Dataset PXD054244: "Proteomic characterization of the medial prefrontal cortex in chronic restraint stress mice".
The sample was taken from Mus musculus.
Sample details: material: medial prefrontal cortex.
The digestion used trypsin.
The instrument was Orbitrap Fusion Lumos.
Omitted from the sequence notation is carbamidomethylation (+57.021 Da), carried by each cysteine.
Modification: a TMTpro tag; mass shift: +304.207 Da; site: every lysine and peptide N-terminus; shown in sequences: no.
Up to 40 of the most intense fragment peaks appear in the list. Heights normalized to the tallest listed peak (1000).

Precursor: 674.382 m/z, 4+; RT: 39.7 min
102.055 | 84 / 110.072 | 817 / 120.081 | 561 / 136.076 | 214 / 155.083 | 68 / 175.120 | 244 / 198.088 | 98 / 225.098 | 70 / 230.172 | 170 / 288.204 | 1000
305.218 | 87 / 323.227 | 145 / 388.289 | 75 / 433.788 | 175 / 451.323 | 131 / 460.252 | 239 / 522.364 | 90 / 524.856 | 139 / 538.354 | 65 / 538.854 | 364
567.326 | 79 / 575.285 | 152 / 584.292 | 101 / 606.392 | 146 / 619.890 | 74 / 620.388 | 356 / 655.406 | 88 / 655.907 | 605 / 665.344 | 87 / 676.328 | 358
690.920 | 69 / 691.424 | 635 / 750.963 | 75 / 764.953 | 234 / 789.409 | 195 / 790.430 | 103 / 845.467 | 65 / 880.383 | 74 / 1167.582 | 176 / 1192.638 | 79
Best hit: KEPLYAAFPGSHLTNGDLR
Confidence: 0.99
Modified residues: only the fixed ones
Calculated mass: 2693.4786 Da
Share of listed intensity explained: 69%
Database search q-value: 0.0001
Precursor neutral mass: 2693.499 Da
Residues the ladder does not order: K1-E2, P3-L4, P9-N15, G16-D17
Fragment matches:
175.120,y1
288.204,y2
460.252,y4
433.788,b2^2
538.854,b4^2
620.388,b5^2
655.907,b6^2
691.424,b7^2
764.953,b8^2
575.285,y11-NH3^2
155.083,int(PG)
225.098,int(SH)
102.055,immonium E
110.072,immonium H
120.081,immonium F
136.076,immonium Y
305.218,intact tag